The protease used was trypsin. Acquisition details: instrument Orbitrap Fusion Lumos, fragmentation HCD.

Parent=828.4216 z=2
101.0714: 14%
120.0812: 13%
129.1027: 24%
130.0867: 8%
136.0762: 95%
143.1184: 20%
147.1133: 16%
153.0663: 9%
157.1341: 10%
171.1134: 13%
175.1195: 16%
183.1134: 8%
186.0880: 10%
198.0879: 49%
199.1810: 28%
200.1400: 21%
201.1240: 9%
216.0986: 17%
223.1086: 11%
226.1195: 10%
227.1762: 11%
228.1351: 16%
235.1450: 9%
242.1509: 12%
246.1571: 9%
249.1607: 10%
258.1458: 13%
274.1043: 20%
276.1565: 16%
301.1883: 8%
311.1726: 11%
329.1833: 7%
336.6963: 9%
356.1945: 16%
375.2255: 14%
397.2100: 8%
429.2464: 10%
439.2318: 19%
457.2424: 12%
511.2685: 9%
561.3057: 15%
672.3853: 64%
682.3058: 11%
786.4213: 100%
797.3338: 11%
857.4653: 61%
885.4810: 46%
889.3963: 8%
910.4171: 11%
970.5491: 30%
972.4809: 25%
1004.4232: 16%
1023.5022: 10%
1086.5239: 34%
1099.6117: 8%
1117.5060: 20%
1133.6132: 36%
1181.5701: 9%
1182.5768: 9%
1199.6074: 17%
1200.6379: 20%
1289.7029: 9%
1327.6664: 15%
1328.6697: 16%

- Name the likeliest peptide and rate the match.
  GSALGALNGEPQWVEK, 99%

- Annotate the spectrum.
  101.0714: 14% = imm. Q
120.0812: 13% = unassigned
129.1027: 24% = y1-H2O
130.0867: 8% = y1-NH3
136.0762: 95% = unassigned
143.1184: 20% = unassigned
147.1133: 16% = y1
153.0663: 9% = unassigned
157.1341: 10% = unassigned
171.1134: 13% = unassigned
175.1195: 16% = unassigned
183.1134: 8% = unassigned
186.0880: 10% = unassigned
198.0879: 49% = b3-H2O
199.1810: 28% = unassigned
200.1400: 21% = unassigned
201.1240: 9% = unassigned
216.0986: 17% = b3
223.1086: 11% = unassigned
226.1195: 10% = unassigned
227.1762: 11% = unassigned
228.1351: 16% = unassigned
235.1450: 9% = unassigned
242.1509: 12% = int ALG
246.1571: 9% = unassigned
249.1607: 10% = unassigned
258.1458: 13% = y2-H2O
274.1043: 20% = unassigned
276.1565: 16% = y2
301.1883: 8% = a4
311.1726: 11% = b4-H2O
329.1833: 7% = b4
336.6963: 9% = unassigned
356.1945: 16% = int GALN
375.2255: 14% = y3
397.2100: 8% = unassigned
429.2464: 10% = a6
439.2318: 19% = b6-H2O
457.2424: 12% = b6
511.2685: 9% = int PQWV
561.3057: 15% = y4
672.3853: 64% = unassigned
682.3058: 11% = unassigned
786.4213: 100% = y6
797.3338: 11% = unassigned
857.4653: 61% = unassigned
885.4810: 46% = unassigned
889.3963: 8% = unassigned
910.4171: 11% = unassigned
970.5491: 30% = unassigned
972.4809: 25% = y8
1004.4232: 16% = unassigned
1023.5022: 10% = unassigned
1086.5239: 34% = y9
1099.6117: 8% = unassigned
1117.5060: 20% = unassigned
1133.6132: 36% = unassigned
1181.5701: 9% = unassigned
1182.5768: 9% = y10-NH3
1199.6074: 17% = y10
1200.6379: 20% = unassigned
1289.7029: 9% = unassigned
1327.6664: 15% = y12
1328.6697: 16% = y12+i

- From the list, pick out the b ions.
  b3, b4 and b6.

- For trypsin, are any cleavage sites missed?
  No site was missed.

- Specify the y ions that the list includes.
  y1, y2, y3, y4, y6, y8, y9, y10 and y12.

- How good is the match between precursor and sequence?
  The error is -1.7 ppm, given a calculated m/z of 828.4230.